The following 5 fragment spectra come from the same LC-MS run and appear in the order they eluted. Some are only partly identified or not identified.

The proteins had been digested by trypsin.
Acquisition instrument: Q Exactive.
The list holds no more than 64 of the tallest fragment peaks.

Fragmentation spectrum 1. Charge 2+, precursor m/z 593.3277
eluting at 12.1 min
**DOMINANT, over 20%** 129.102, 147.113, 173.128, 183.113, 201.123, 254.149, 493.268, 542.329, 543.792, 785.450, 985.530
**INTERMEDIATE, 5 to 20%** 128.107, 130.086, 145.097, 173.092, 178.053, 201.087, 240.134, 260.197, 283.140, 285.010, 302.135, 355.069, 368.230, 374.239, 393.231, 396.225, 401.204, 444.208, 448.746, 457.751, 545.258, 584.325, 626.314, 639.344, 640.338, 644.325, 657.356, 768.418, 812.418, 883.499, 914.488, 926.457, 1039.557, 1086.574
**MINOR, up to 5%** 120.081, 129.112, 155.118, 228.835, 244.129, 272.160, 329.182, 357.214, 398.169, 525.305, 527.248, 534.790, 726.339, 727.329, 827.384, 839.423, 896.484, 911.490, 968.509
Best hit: ATLKQPD[+57.0215]DLK
Posterior probability: 0.30
Competing matches: ATLKQPDD[+57.0215]LK [0.10]; none of these [0.60]
Too few site-determining ions to place the modification firmly.
Peaks accounted for (first sequence): [(129.102, "y1-H2O"), (130.086, "y1-NH3"), (145.097, "a2"), (147.113, "y1"), (173.092, "b2"), (260.197, "y2"), (357.214, "y3-H2O"), (398.169, "QPD[+57.0215] internal"), (525.305, "b5-NH3"), (542.329, "b5"), (584.325, "precursor-H2O^2"), (626.314, "y5-H2O"), (644.325, "y5"), (926.457, "b8")]

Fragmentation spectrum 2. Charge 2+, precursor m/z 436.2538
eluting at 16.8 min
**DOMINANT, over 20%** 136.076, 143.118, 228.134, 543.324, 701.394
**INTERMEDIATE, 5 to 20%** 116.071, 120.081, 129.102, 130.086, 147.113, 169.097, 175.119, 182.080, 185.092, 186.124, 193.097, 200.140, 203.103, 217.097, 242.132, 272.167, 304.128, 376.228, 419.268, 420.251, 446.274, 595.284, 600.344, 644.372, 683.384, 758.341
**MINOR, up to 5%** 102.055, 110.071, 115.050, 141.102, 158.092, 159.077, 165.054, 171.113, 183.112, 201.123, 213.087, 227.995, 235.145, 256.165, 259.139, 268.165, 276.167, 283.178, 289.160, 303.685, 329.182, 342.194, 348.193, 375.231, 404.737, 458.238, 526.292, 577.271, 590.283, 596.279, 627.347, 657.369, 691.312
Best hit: [+57.0215]-IGTPAVTR
Posterior probability: 0.85
Competing matches: none of these [0.15]
Peaks accounted for: [(141.102, "PA-CO internal"), (143.118, "a1"), (158.092, "y1-NH3"), (159.077, "GT internal"), (169.097, "PA internal"), (171.113, "b1"), (175.119, "y1"), (183.112, "VT-H2O internal"), (200.140, "a2"), (201.123, "VT internal"), (228.134, "b2"), (259.139, "y2-NH3"), (268.165, "PAV internal"), (272.167, "y5^2"), (276.167, "y2"), (329.182, "b3"), (342.194, "y7-H2O^2"), (375.231, "y3"), (446.274, "y4"), (543.324, "y5"), (627.347, "y6-NH3"), (644.372, "y6"), (683.384, "y7-H2O"), (701.394, "y7")]

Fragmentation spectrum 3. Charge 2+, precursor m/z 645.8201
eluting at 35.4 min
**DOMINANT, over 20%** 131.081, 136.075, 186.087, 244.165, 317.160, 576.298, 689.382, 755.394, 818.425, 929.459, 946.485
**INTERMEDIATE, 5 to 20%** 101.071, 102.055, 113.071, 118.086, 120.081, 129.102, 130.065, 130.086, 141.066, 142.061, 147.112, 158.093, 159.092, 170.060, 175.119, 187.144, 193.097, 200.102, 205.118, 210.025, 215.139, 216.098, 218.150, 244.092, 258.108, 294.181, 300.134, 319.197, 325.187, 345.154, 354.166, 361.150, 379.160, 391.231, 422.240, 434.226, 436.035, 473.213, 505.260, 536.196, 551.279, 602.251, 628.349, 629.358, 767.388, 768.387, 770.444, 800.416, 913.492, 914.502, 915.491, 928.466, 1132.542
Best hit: [+57.0215]-TWQELAADTAK
Posterior probability: 0.65
Competing matches: none of these [0.35]
Peaks accounted for: [(101.071, "immonium Q"), (102.055, "immonium E"), (129.102, "y1-H2O"), (130.086, "y1-NH3"), (131.081, "a1"), (147.112, "y1"), (159.092, "immonium W"), (218.150, "y2"), (258.108, "AAD internal"), (317.160, "a2"), (319.197, "y3"), (345.154, "b2"), (434.226, "y4"), (473.213, "b3"), (505.260, "y5"), (576.298, "y6"), (602.251, "b4"), (689.382, "y7"), (800.416, "y8-H2O"), (818.425, "y8"), (928.466, "y9-H2O"), (929.459, "y9-NH3"), (946.485, "y9")]

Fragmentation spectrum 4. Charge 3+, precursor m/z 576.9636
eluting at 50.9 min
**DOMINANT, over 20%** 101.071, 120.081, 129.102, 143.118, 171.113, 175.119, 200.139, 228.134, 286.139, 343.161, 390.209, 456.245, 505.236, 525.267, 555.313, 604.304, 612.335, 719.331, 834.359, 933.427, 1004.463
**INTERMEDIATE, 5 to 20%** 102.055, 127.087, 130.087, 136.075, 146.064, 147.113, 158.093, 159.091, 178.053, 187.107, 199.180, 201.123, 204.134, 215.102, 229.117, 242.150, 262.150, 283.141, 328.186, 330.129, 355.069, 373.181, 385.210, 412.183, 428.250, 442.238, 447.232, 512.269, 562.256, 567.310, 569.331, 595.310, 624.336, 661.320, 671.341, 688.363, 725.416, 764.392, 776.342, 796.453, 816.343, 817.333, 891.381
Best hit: [+57.0215]-AVDIVGIAVDDVDQSR
Posterior probability: 0.65
Competing matches: AVD[+57.0215]IVGIAVDDVDQSR [0.05]; none of these [0.30]
Too few site-determining ions to place the modification firmly.
Peaks accounted for (first sequence): [(101.071, "a1"), (143.118, "GI-CO internal"), (158.093, "y1-NH3"), (171.113, "GI internal"), (175.119, "y1"), (187.107, "VD-CO internal"), (200.139, "a2"), (201.123, "DI-CO internal"), (215.102, "VD internal"), (228.134, "b2"), (229.117, "DI internal"), (242.150, "GIA internal"), (262.150, "y2"), (286.139, "AVD internal"), (328.186, "VDI internal"), (330.129, "VDD internal"), (343.161, "b3"), (373.181, "y3-NH3"), (385.210, "DIVG internal"), (390.209, "y3"), (428.250, "a4"), (456.245, "b4"), (505.236, "y4"), (555.313, "b5"), (604.304, "y5"), (612.335, "b6"), (719.331, "y6"), (725.416, "b7"), (796.453, "b8"), (816.343, "y7-H2O"), (817.333, "y7-NH3"), (834.359, "y7"), (933.427, "y8"), (1004.463, "y9")]

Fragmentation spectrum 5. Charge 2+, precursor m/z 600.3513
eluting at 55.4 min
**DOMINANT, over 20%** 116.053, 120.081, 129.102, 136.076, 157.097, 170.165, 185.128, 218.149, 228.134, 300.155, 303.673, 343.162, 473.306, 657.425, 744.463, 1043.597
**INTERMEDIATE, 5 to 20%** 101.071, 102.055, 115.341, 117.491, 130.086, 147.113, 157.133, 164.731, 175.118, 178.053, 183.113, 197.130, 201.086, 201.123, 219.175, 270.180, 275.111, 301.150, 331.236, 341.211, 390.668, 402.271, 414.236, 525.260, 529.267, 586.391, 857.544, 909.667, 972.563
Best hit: [+43.0058]-LADLSAIAAIAK
Posterior probability: 0.90
Peaks accounted for: [(129.102, "a1"), (130.086, "y1-NH3"), (147.113, "y1"), (157.097, "b1"), (157.133, "AI-CO internal"), (185.128, "AI internal"), (201.123, "y2-NH3"), (218.149, "y2"), (228.134, "b2"), (300.155, "ADL internal"), (331.236, "y3"), (343.162, "b3"), (402.271, "y4"), (473.306, "y5"), (525.260, "b5-H2O"), (586.391, "y6"), (657.425, "y7"), (744.463, "y8"), (857.544, "y9"), (972.563, "y10"), (1043.597, "y11")]